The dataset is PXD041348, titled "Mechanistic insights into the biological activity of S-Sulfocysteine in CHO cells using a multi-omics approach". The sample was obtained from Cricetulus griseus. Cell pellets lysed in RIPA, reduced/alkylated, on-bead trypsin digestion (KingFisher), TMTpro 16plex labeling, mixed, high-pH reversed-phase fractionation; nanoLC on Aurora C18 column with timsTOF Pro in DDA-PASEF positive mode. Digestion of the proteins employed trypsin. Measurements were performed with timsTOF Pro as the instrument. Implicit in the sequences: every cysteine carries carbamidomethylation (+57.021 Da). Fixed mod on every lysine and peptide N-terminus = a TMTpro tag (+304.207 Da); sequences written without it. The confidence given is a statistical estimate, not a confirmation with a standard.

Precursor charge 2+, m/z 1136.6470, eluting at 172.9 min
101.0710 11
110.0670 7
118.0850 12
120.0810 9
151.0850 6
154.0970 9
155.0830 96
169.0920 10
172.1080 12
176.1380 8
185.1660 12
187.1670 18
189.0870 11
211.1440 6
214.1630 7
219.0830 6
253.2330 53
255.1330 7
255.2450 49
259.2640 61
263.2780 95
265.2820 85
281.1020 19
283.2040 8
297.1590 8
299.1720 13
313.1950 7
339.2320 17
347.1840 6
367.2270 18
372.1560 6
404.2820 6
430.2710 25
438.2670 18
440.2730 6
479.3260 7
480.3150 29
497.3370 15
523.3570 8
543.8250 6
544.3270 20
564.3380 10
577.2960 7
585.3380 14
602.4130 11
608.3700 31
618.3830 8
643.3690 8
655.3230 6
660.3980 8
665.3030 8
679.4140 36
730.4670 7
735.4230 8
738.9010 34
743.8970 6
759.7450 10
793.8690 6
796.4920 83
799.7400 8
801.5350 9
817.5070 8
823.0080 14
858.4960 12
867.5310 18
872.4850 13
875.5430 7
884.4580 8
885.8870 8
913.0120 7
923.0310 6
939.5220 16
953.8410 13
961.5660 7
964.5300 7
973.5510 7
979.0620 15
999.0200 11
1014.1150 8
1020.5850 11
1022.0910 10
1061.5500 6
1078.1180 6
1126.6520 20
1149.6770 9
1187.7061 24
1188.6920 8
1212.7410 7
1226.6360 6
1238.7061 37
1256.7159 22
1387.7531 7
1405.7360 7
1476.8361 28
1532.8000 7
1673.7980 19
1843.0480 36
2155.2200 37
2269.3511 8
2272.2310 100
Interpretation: LALQQDLTSMAPGLVIQAV
Probability: 0.80
Other possibilities: nothing close
Measured neutral mass: 2271.279 Da
Marked peaks: Q immonium = 101.0710; y1 = 118.0850; y3-H2O = 299.1720; y4 = 430.2710; b3 = 602.4130; b4 = 730.4670; y8 = 796.4920; y9 = 867.5310; b6 = 973.5510; b8 = 1187.7061; b9-H2O = 1256.7159; b10-H2O = 1387.7531; b15 = 1843.0480; b18 = 2155.2200